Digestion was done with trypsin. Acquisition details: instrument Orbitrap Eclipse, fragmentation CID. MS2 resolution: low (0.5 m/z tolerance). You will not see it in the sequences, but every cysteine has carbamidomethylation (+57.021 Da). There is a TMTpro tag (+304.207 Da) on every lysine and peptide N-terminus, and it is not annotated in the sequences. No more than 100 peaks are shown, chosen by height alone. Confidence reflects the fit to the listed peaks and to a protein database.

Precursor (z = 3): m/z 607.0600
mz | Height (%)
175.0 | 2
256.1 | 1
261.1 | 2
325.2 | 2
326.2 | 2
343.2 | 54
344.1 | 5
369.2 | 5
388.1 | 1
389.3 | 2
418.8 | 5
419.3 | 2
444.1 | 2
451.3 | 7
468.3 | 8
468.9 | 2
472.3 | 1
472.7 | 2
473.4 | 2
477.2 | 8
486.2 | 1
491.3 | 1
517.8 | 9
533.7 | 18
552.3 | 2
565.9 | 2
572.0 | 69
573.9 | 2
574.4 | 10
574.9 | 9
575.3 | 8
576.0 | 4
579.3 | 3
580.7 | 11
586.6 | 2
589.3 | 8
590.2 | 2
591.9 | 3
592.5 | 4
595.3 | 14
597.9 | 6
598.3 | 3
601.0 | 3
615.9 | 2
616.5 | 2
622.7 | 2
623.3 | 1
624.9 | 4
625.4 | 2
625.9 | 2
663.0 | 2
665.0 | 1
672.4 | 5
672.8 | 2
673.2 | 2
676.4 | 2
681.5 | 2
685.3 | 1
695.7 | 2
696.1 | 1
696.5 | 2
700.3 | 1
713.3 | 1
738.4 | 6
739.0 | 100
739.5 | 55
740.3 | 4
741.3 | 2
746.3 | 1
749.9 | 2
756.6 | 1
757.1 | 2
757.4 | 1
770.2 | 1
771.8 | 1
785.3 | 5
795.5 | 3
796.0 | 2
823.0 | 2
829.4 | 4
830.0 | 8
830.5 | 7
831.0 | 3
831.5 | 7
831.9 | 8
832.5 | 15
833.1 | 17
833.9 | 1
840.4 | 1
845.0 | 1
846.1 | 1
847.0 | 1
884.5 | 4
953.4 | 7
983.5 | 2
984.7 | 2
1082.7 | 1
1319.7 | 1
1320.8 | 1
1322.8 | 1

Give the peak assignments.
mz,ion
343.2,y3 +PAR
785.3,y7
884.5,y8 +V
418.8,b2++ +KV
468.3,b3++ +V
517.8,b4++ +V
574.4,b5++ +L
624.9,b6++ +T
681.5,b7++ +I
739.0,b8++ +D
823.0,b10++ +PA
326.2,y3-NH3

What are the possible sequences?
1. KVVVLTIDPAR (prob. 0.99)